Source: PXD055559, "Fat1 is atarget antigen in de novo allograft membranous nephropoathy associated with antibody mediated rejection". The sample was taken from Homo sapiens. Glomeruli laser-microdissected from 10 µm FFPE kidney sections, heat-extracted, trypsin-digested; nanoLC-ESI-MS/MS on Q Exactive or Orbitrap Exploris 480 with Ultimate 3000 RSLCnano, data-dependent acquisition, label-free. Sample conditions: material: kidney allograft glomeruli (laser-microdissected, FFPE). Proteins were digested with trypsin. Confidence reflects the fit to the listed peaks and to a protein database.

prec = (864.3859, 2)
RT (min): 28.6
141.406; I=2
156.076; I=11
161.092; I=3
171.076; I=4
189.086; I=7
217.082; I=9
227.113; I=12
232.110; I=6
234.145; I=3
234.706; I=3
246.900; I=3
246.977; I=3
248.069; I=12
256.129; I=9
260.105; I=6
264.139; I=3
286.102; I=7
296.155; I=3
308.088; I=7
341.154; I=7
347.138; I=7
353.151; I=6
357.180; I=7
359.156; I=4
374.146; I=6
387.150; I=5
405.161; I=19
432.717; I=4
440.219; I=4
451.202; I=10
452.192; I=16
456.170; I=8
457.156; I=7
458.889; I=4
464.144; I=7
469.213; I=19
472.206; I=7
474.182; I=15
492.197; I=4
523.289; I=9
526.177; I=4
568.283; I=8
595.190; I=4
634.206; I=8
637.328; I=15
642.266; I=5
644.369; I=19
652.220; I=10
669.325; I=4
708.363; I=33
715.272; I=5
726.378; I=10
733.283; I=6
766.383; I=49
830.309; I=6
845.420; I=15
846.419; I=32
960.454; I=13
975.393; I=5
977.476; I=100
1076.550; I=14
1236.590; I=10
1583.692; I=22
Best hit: STDTSC[+57.0215]VNPPTVQNAH (confidence 98%)
Modifications: carbamidomethylation on C6 | Theoretical neutral mass: 1726.7581 Da | Share of listed intensity explained: 71% | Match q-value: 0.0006 | From protein: Complement factor H-related protein 1 (CFHR1, Q03591) | Position in protein: 142-157 | Organism: Homo sapiens | Stretches of unproven order: S1-T2, D3-T4, N8-P9
Marked peaks:
141.406; I=2 unassigned
156.076; I=11 y1
161.092; I=3 a2
171.076; I=4 b2-H2O
189.086; I=7 b2
217.082; I=9 internal-TD
227.113; I=12 y2
232.110; I=6 internal-C[+57.0215]V-CO
234.145; I=3 unassigned
234.706; I=3 unassigned
246.900; I=3 unassigned
246.977; I=3 unassigned
248.069; I=12 internal-SC[+57.0215]
256.129; I=9 unassigned
260.105; I=6 internal-C[+57.0215]V
264.139; I=3 unassigned
286.102; I=7 b3-H2O
296.155; I=3 unassigned
308.088; I=7 unassigned
341.154; I=7 y3
347.138; I=7 internal-SC[+57.0215]V
353.151; I=6 unassigned
357.180; I=7 unassigned
359.156; I=4 unassigned
374.146; I=6 internal-C[+57.0215]VN
387.150; I=5 b4-H2O
405.161; I=19 b4
432.717; I=4 unassigned
440.219; I=4 unassigned
451.202; I=10 y4-H2O
452.192; I=16 y4-NH3
456.170; I=8 unassigned
457.156; I=7 unassigned
458.889; I=4 unassigned
464.144; I=7 internal-DTSC[+57.0215]
469.213; I=19 y4
472.206; I=7 unassigned
474.182; I=15 b5-H2O
492.197; I=4 b5
523.289; I=9 internal-PPTVQ
526.177; I=4 unassigned
568.283; I=8 y5
595.190; I=4 unassigned
634.206; I=8 b6-H2O
637.328; I=15 internal-PPTVQN
642.266; I=5 unassigned
644.369; I=19 unassigned
652.220; I=10 b6
669.325; I=4 y6
708.363; I=33 unassigned
715.272; I=5 unassigned
726.378; I=10 unassigned
733.283; I=6 b7-H2O
766.383; I=49 y7
830.309; I=6 unassigned
845.420; I=15 y8-H2O
846.419; I=32 y8-NH3
960.454; I=13 y9-NH3
975.393; I=5 unassigned
977.476; I=100 y9
1076.550; I=14 y10
1236.590; I=10 y11
1583.692; I=22 unassigned